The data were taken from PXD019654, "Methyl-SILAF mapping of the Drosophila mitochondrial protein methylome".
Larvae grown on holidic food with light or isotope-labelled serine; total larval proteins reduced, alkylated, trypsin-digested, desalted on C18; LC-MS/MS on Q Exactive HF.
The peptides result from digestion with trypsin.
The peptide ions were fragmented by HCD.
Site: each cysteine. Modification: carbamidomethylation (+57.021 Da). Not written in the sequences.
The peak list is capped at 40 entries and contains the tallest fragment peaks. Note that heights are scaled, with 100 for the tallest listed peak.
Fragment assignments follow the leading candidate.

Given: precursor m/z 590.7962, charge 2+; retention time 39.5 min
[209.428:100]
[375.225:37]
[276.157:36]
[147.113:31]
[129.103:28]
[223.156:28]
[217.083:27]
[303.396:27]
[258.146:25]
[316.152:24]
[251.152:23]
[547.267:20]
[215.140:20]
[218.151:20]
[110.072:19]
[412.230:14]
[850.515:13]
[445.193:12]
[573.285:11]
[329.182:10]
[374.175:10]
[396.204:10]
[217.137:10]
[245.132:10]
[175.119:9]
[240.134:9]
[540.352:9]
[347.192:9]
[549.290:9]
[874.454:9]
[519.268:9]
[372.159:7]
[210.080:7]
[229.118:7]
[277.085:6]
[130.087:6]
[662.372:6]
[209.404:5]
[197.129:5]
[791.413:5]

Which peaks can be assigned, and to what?
147.113 -> y1 +K, 412.230 -> y3 +HQ, 549.290 -> y4 +H, 662.372 -> y5 +L, 791.413 -> y6 +E, 129.103 -> y1-H2O, 130.087 -> y1-NH3, 258.146 -> y2-NH3, 874.454 -> y7-CH4SO, 372.159 -> b3-H2O, 215.140 -> a2, 110.072 -> Imm-H

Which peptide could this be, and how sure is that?
EIM[+15.9949]ELHHQK
Certainty: 99%

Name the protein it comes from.
Superoxide dismutase [Mn], mitochondrial (Sod2, Q00637), residues 38 to 46.

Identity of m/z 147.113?
m/z 147.113 = y1; the last residue (K), charge 1+.